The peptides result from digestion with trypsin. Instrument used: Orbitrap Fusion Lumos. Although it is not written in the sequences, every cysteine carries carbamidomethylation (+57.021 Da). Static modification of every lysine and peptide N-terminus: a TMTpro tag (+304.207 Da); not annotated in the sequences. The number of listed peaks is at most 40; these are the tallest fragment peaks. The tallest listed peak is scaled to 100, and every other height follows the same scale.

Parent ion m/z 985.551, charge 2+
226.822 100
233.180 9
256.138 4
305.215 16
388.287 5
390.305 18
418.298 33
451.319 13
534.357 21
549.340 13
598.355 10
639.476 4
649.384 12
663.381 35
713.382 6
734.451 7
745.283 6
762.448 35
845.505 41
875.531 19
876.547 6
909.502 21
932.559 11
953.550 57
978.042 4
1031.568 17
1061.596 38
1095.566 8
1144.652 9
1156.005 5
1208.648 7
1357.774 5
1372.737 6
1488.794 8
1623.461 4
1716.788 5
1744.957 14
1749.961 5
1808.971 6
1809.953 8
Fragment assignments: 451.319 y_1, 598.355 y_2, 713.382 y_3, 909.502 y_5, 1095.566 y_7, 1208.648 y_8, 418.298 b_1, 549.340 b_2, 663.381 b_3, 762.448 b_4, 875.531 b_5, 932.559 b_6, 1061.596 b_7, 1372.737 b_10, 534.357 y_2-CH4SO, 649.384 y_3-CH4SO, 845.505 y_5-CH4SO, 1031.568 y_7-CH4SO, 1144.652 y_8-CH4SO, 1488.794 y_11-CH4SO, 390.305 a_1, 734.451 a_4, 953.550 parent-CH4SO++, 305.215 cleaved tag
First choice: IMNVLGEPVDM[Oxidation]K
Certainty: almost certain
Mods: oxidation on M11; Elemental formula: C74[13C]14H150N16[15N]4O25S2; Calculated mass: 1969.0874 Da; Matched intensity: 71%; Bonds covered: 10 of 11; Observed mass: 1969.087 Da; Stretches of unproven order: P8-V9